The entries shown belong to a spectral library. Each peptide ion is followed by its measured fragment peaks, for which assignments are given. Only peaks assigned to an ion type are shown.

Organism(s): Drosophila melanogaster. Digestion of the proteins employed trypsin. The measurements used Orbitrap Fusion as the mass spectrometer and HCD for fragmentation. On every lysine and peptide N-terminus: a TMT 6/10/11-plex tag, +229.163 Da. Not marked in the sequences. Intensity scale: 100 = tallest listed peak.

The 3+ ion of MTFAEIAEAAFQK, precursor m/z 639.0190
120.081	13	immonium F
173.092	2	internal AE-28
185.128	2	internal IA
201.087	17	internal AE
230.170	16	cleaved tag
244.157	2	y2-17^2
272.123	4	internal AEA
276.134	2	internal FQ
314.170	3	internal AEI
361.210	4	b1
376.275	38	y1
486.322	3	y2-18
487.307	11	y2-17
504.333	35	y2
581.331	2	a3
609.326	13	b3
651.402	32	y3
652.369	2	a4
680.363	21	b4
722.439	18	y4
781.410	5	a5
793.476	8	y5
809.405	100	b5
894.496	2	a6
922.486	19	b6
993.523	10	b7
1122.570	4	b8
1123.571	5	b8 13C
1193.603	2	b9
Chance of being right: 99%

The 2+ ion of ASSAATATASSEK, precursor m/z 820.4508
230.170	100	cleaved tag
273.212	22	a1
301.207	34	b1
360.244	9	a2
376.276	45	y1
388.239	24	b2
447.277	12	a3
457.261	5	b3-18
475.272	33	b3
505.319	15	y2
518.314	18	a4
528.298	5	b4-18
546.309	45	b4
589.351	9	a5
592.351	22	y3
617.346	44	b5
661.372	3	y4-18
679.383	31	y4
690.399	7	a6
700.383	7	b6-18
718.394	35	b6
750.420	25	y5
761.437	4	a7
771.421	9	b7-18
789.431	26	b7
811.445	15	parent-18^2
833.457	3	y6-18
851.468	27	y6
862.484	3	a8
872.468	6	b8-18
890.479	22	b8
922.506	23	y7
943.506	8	b9-18
961.516	11	b9
1005.542	3	y8-18
1023.553	21	y8
1030.538	2	b10-18
1048.548	9	b10
1094.590	16	y9
1117.569	4	b11-18
1135.580	3	b11
1165.627	8	y10
1246.613	2	b12-18
1252.661	6	y11
1264.624	6	b12
1339.692	9	y12
Chance of being right: 99%

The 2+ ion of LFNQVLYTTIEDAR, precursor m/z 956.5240
120.081	5	immonium F
136.076	5	immonium Y
158.092	7	y1-17
175.119	22	y1
229.129	6	y2-17
230.170	67	cleaved tag
243.108	2	internal NQ
246.156	100	y2
262.118	2	internal FN
315.259	23	a1
342.176	2	internal NQV
343.254	37	b1
344.156	3	y3-17
361.182	11	y3
390.176	4	internal FNQ
462.327	6	a2
489.245	2	internal FNQV
490.225	2	y4
490.322	16	b2
576.370	5	a3
603.308	3	y5
604.365	17	b3
704.356	4	y6
704.428	11	a4
732.423	37	b4
803.497	6	a5
805.403	5	y7
814.468	2	b5-17
831.492	28	b5
944.576	20	b6
948.013	3	parent-17^2
948.512	6	parent-17^2 13C
968.468	8	y8
1081.552	10	y9
1082.554	11	y9 13C
1107.638	7	b7
1180.619	6	y10
1181.622	7	y10 13C
1208.686	3	b8
1291.651	2	y11-17
1308.678	4	y11
1309.673	4	y11 13C
1422.719	5	y12
1423.723	7	y12 13C
1569.789	7	y13
1570.790	11	y13 13C
Chance of being right: 99%